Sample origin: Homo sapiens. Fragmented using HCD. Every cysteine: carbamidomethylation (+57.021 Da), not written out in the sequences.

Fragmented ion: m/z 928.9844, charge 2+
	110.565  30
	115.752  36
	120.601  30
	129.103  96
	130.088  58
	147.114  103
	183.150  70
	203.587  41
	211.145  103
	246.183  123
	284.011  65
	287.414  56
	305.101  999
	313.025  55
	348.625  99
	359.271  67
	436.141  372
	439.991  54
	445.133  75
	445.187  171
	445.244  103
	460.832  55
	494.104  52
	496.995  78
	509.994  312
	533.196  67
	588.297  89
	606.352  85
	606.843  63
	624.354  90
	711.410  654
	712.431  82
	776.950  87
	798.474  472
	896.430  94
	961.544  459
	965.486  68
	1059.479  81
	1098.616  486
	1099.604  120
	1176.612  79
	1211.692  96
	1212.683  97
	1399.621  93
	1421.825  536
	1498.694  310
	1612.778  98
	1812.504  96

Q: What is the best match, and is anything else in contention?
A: [Acetyl]-MMMPIIHYPNEVIVK - 0.99

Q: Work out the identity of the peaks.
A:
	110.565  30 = unassigned
	115.752  36 = unassigned
	120.601  30 = unassigned
	129.103  96 = y_1-H2O
	130.088  58 = y_1-NH3
	147.114  103 = y_1
	183.150  70 = int(PI-CO)
	203.587  41 = unassigned
	211.145  103 = int(PI)
	246.183  123 = y_2
	284.011  65 = unassigned
	287.414  56 = unassigned
	305.101  999 = b_2
	313.025  55 = unassigned
	348.625  99 = unassigned
	359.271  67 = y_3
	436.141  372 = b_3
	439.991  54 = unassigned
	445.133  75 = unassigned
	445.187  171 = unassigned
	445.244  103 = unassigned
	460.832  55 = unassigned
	494.104  52 = unassigned
	496.995  78 = unassigned
	509.994  312 = unassigned
	533.196  67 = b_4
	588.297  89 = unassigned
	606.352  85 = y_10²⁺
	606.843  63 = unassigned
	624.354  90 = int(PIIHY)
	711.410  654 = y_12²⁺
	712.431  82 = unassigned
	776.950  87 = y_13²⁺
	798.474  472 = y_7
	896.430  94 = b_7
	961.544  459 = y_8
	965.486  68 = unassigned
	1059.479  81 = b_8
	1098.616  486 = y_9
	1099.604  120 = unassigned
	1176.612  79 = unassigned
	1211.692  96 = y_10
	1212.683  97 = unassigned
	1399.621  93 = b_11
	1421.825  536 = y_12
	1498.694  310 = b_12
	1612.778  98 = unassigned
	1812.504  96 = unassigned